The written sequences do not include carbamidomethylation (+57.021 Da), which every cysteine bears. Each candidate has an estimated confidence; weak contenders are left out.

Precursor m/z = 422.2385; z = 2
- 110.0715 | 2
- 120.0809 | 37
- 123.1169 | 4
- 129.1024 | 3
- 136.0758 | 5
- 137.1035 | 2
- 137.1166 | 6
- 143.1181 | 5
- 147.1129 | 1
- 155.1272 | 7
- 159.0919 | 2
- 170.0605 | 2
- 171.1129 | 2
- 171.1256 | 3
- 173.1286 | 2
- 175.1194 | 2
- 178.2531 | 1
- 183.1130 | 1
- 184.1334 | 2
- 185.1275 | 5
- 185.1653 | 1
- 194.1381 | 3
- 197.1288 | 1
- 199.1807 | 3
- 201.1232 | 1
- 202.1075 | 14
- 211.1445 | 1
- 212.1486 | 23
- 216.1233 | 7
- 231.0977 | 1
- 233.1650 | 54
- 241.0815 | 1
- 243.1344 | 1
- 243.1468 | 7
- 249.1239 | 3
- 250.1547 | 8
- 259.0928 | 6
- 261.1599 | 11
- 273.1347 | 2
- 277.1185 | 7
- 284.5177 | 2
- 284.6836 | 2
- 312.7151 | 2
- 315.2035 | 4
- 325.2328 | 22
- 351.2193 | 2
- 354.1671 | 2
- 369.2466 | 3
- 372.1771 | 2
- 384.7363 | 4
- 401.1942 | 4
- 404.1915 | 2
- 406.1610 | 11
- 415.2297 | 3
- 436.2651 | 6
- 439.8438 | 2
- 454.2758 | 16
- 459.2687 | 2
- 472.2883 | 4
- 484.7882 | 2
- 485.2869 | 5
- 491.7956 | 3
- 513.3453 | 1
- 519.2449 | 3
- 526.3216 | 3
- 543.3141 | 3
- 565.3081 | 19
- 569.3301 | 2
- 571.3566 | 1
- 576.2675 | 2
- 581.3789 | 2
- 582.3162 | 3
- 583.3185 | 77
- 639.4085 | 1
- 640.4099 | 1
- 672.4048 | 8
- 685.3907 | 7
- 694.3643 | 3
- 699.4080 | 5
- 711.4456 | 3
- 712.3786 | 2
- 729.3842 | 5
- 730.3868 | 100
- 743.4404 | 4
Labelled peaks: y1 at 155.1272 | y2 at 212.1486 | y3 at 325.2328 | y4 at 454.2758 | y5 at 583.3185 | y6 at 730.3868 | b2 at 261.1599 | b4 at 519.2449 | y1-H2O at 137.1166 | y2-H2O at 194.1381 | y4-H2O at 436.2651 | y5-H2O at 565.3081 | y6-H2O at 712.3786 | b2-H2O at 243.1468 | a2 at 233.1650 | LG-CO internal at 143.1181 | LG internal at 171.1129 | EE-CO internal at 231.0977 | EE-H2O internal at 241.0815 | EL internal at 243.1344 | FE-CO internal at 249.1239 | EE internal at 259.0928 | FE internal at 277.1185 | EEL-H2O internal at 354.1671 | EEL internal at 372.1771 | FEE internal at 406.1610 | F immonium at 120.0809
Possible identities:
  LFEELGK[+8.0142] | high
Calculated mass: 842.4629 Da; Mass error: -0.6 ppm; Intensity explained: 72%; Observed mass: 842.462 Da; Residues whose order the peaks leave open: none

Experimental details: Organism of origin: Homo sapiens. Sample details: strain: Jurkat T cells with heavy-labelled Raji B cells; material: PD-1-OST affinity-purified complexes from cell lysate; extract: Strep-Tactin affinity purification. Proteins were cut into peptides with trypsin. Spectra from Orbitrap Fusion Lumos. Charge deconvolution was applied to those fragments whose charge was readable.